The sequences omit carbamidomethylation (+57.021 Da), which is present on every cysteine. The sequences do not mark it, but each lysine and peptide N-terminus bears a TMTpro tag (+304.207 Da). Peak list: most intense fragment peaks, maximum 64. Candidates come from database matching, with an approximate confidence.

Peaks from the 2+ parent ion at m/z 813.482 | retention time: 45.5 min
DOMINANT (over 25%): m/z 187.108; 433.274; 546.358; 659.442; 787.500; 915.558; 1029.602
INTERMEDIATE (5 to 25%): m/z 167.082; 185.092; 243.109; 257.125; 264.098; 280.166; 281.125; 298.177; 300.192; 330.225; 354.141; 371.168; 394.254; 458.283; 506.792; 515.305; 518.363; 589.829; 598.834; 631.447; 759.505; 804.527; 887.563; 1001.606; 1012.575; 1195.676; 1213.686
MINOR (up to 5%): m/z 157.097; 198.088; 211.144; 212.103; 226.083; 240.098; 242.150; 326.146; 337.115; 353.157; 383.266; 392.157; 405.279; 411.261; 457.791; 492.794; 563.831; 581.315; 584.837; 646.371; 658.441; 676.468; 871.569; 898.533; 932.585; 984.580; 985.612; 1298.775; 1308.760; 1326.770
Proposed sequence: QIIQQNPSLLPA (99%)
Theoretical neutral mass: 1624.9473 Da
Cleavages seen: 9 of 11
Source protein: UV excision repair protein RAD23 homolog B (Rad23b, P54728)
Annotated peaks: 659.442 [b3] | 546.358 [b2] | 187.108 [y2] | 787.500 [b4] | 1029.602 [b6] | 915.558 [b5] | 433.274 [b1] | 167.082 [internal PS-H2O] | 280.166 [internal PSL-H2O] | 1001.606 [a6] | 1012.575 [b6-NH3] | 298.177 [internal PSL] | 518.363 [a2] | 1213.686 [b8] | 631.447 [a3] | 243.109 [internal QN] | 185.092 [internal PS] | 300.192 [y3] | 759.505 [a4] | 257.125 [internal QQ] | 1195.676 [b8-H2O] | 887.563 [a5] | 371.168 [internal QQN] | 1326.770 [b9] | 157.097 [internal PS-CO] | 212.103 [internal NP] | 1308.760 [b9-H2O] | 242.150 [internal IQ] | 405.279 [a1] | 1298.775 [a9] | 898.533 [b5-NH3] | 411.261 [internal PSLL] | 211.144 [internal LP]

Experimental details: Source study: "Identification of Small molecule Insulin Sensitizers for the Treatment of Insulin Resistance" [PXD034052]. The sample under study is from Mus musculus. The sample: multiplex: pooled TMTpro-16plex channels of mixed experimental conditions. The peptides come from proteins digested with trypsin. Instrument = Orbitrap Eclipse; fragmentation = HCD.